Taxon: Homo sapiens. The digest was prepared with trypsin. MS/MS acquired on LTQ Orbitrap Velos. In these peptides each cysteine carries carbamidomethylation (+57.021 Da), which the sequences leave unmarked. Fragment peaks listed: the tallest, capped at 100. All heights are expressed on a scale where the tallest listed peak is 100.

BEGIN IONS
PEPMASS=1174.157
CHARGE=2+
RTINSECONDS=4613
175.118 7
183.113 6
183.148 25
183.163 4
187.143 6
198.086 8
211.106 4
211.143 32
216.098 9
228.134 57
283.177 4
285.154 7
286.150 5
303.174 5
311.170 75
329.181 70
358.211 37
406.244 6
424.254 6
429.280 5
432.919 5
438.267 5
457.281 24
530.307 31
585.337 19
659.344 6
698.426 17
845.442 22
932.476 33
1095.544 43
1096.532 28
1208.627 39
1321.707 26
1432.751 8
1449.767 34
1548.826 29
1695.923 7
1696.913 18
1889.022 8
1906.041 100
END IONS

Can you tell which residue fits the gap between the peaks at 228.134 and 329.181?
They sit 101.047 apart, and that matches threonine (T) (residue mass 101.048).

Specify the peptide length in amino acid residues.
Its length is 20 residues.

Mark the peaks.
175.118	y1
183.148	IP-CO internal
198.086	NT-H2O internal
211.106	b2-NH3
211.143	IP internal
216.098	NT internal
228.134	b2
286.150	y2-NH3
303.174	y2
311.170	b3-H2O
329.181	b3
358.211	PLF internal
424.254	b4-H2O
457.281	PLFV internal
530.307	y4
585.337	PLFVQ internal
659.344	y5
698.426	PLFVQL internal
845.442	y7
932.476	y8
1095.544	y9
1208.627	y10
1321.707	y11
1432.751	y12-NH3
1449.767	y12
1548.826	y13
1695.923	y14
1889.022	y16-NH3
1906.041	y16

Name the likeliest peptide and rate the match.
LNTIPLFVQLLYSSVENIQR [almost certain]